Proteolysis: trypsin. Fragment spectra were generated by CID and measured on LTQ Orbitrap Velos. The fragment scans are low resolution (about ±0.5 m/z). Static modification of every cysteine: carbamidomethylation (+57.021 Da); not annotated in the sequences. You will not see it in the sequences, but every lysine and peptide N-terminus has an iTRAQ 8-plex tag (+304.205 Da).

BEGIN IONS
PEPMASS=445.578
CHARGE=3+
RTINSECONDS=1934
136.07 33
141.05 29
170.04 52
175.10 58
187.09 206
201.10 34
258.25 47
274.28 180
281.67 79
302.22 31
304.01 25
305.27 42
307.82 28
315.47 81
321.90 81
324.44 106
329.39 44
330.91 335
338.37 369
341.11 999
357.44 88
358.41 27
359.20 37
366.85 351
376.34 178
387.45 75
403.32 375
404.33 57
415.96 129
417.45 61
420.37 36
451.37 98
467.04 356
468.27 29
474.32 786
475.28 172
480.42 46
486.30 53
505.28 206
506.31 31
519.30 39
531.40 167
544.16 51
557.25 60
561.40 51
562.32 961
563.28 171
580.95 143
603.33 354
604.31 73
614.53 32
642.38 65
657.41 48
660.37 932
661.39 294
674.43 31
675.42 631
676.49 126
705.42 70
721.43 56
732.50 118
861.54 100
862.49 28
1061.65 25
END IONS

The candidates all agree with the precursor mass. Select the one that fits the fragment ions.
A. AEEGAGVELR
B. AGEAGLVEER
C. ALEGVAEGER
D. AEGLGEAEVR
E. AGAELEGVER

Answer: D
Per candidate, the matched b and y ions number 7 for A, 7 for B, 9 for C, 18 for D and 7 for E.

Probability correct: 99%
Peak assignments: 175.10 = y1 | 274.28 = y2 | 302.22 = y5²⁺ | 321.90 = y6-H2O²⁺ | 330.91 = y6²⁺ | 338.37 = b4²⁺ | 366.85 = b5²⁺ | 376.34 = b1 | 387.45 = y7²⁺ | 403.32 = y3 | 404.33 = y3 13C | 415.96 = y8²⁺ | 467.04 = b7²⁺ | 474.32 = y4 | 475.28 = y4 13C | 480.42 = y9²⁺ | 505.28 = b2 | 506.31 = b2 13C | 531.40 = b8²⁺ | 562.32 = b3 | 563.28 = b3 13C | 580.95 = b9²⁺ | 603.33 = y5 | 604.31 = y5 13C | 642.38 = y6-H2O | 657.41 = b4-H2O | 660.37 = y6 | 661.39 = y6 13C | 675.42 = b4 | 676.49 = b4 13C | 732.50 = b5 | 861.54 = b6 | 862.49 = b6 13C | 1061.65 = b8